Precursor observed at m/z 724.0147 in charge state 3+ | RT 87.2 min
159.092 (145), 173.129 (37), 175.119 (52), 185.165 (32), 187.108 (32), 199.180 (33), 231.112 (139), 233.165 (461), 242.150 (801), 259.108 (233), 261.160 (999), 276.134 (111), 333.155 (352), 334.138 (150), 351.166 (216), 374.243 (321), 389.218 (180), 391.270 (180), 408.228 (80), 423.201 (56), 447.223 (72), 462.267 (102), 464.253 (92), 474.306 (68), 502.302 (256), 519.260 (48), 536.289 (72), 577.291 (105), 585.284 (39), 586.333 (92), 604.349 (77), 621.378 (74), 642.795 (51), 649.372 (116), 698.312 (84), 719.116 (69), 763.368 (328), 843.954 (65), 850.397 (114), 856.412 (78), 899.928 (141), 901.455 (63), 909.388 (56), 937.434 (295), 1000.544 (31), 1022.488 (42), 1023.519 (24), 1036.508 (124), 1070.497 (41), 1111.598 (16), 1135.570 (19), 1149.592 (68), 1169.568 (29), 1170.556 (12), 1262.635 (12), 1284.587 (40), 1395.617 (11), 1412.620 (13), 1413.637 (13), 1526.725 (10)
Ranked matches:
  (pyro)-QFISWLQDVDDKYDRMK [99%]
PTMs: cyclisation to pyroglutamate on the N-terminus
Molecular formula: C98H144N24O30S
Matched intensity: 18%
Bond coverage: 8 of 16
Taxon: Mus musculus
Measured neutral mass: 2169.022 Da
Peak identities: 1070.50 -> y8; 1169.57 -> y9; 585.28 -> y9++; 1284.59 -> y10; 642.80 -> y10++; 1412.62 -> y11; 763.37 -> y12++; 856.41 -> y13++; 899.93 -> y14++; 259.11 -> b2; 1395.62 -> y11-NH3; 698.31 -> y11-NH3++; 231.11 -> a2; 159.09 -> imm W
Further peaks fit a co-eluting peptide: FSPNTSQFLLVSSWDTSVR (3+), giving 175.12 -> y1; 462.27 -> y4; 577.29 -> y5; 937.43 -> y8; 1022.49 -> b9; 1036.51 -> y9; 1135.57 -> b10; 1149.59 -> y10

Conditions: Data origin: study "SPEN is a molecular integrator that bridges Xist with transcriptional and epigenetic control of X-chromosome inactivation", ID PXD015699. Biological source: Mus musculus. The sample: material: nuclear extract; extract: GFP-trap immunoprecipitate. Protease for the digest: trypsin. The fragmentation method was HCD, and the measurements were made on Q Exactive HF-X.